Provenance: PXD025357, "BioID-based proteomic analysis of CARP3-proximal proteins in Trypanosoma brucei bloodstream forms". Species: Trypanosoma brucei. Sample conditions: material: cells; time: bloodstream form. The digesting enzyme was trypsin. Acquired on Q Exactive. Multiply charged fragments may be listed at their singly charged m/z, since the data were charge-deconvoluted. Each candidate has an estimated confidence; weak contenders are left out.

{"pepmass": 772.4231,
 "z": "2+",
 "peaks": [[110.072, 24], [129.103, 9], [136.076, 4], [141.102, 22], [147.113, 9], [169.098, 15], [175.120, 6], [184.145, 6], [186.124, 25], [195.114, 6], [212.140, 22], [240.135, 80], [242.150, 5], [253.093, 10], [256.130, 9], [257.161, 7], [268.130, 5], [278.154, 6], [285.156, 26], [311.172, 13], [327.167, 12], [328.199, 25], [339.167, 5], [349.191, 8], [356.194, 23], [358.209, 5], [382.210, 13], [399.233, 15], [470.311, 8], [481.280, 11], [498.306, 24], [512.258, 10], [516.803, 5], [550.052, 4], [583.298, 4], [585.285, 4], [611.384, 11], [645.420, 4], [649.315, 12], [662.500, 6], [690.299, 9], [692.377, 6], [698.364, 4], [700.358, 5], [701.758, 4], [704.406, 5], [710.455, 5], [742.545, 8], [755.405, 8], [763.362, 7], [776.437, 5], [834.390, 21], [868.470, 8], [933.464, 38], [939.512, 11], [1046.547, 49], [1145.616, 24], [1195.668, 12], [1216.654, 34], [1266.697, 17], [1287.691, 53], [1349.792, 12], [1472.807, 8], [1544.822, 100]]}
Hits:
  AK[+57.0215]AAVIVANHYAMK [80%]
  [+57.0215]-AKAAVIVANHYAMK [5%]
The doubt is over which residue is modified.
Protein match: Variant surface glycoprotein MITAT 1.2 (P26332)
Taxon: Trypanosoma brucei
Observed mass: 1542.832 Da
What each peak is, assuming the first:
y1: 147.11
y2: 278.15
y3: 349.19
y4: 512.26
y5: 649.32
y6: 763.36
y7: 834.39
y8: 933.46
y9: 1046.55
y10: 1145.62
y11: 1216.65
y12: 1287.69
y13: 1472.81
b2: 257.16
b3: 328.20
b4: 399.23
b5: 498.31
b6: 611.38
b7: 710.46
b10++: 516.80
b11: 1195.67
b12: 1266.70
y1-H2O: 129.10
b2-NH3: 240.14
b3-NH3: 311.17
b4-NH3: 382.21
b5-NH3: 481.28
a5: 470.31
int AAV: 242.15
int VAN: 285.16
imm(H): 110.07
imm(Y): 136.08